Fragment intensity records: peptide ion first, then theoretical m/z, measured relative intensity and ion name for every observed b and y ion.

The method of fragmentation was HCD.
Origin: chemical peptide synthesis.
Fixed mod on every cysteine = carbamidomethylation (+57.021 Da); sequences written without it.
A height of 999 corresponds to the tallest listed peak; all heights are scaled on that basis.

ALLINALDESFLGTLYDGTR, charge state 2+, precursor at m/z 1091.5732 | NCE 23
175.119	35	y1+
185.128	171	b2+
298.213	638	b3+
333.188	307	y3+
411.297	306	b4+
448.215	293	y4+
525.340	144	b5+
596.377	386	b6+
611.278	352	y5+
709.461	158	b7+
724.362	244	y6+
824.488	166	b8+
825.410	194	y7+
882.432	999	y8+
942.971	87	y17++
953.530	134	b9+
995.516	509	y9+
1040.562	67	b10+
1142.584	281	y10+
1187.631	65	b11+
1229.616	358	y11+
1300.715	60	b12+
1358.659	77	y12+
1473.686	334	y13+
1586.770	188	y14+
1657.807	65	y15+
1771.850	79	y16+

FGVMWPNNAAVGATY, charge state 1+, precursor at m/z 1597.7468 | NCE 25
581.293	12	y6+
621.285	62	b5+
718.338	30	b6+
766.373	13	y8+
832.381	49	b7+
946.424	59	b8+
977.469	999	y10+
1017.461	237	b9+
1088.498	262	b10+
1163.548	227	y11+
1187.567	627	b11+
1244.588	89	b12+
1294.589	66	y12+
1315.625	223	b13+
1416.673	118	b14+

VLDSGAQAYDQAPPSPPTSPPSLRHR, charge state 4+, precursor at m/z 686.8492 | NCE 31
175.119	59	y1+
213.160	49	b2+
312.178	11	y2+
328.187	24	b3+
383.216	15	y10+++
383.228	15	y6++
415.567	165	y11+++
431.754	13	y7++
444.577	9	y12+++
472.240	5	b5+
475.270	8	y8++
476.928	50	y13+++
509.279	999	y14+++
525.794	12	y9++
532.958	2	y15+++
543.277	27	b6+
574.320	87	y10++
622.847	235	y11++
666.363	97	y12++
671.336	52	b7+
714.889	390	y13++
742.373	72	b8+
763.415	654	y14++
798.934	59	y15++
862.501	6	y7+
862.963	15	y16++
905.436	24	b9+
920.477	22	y17++
1002.008	14	y18++
1020.463	20	b10+
1037.527	15	y19++
1101.556	3	y20++
1147.633	4	y10+
1148.522	17	b11+
1219.559	32	b12+
1244.686	3	y11+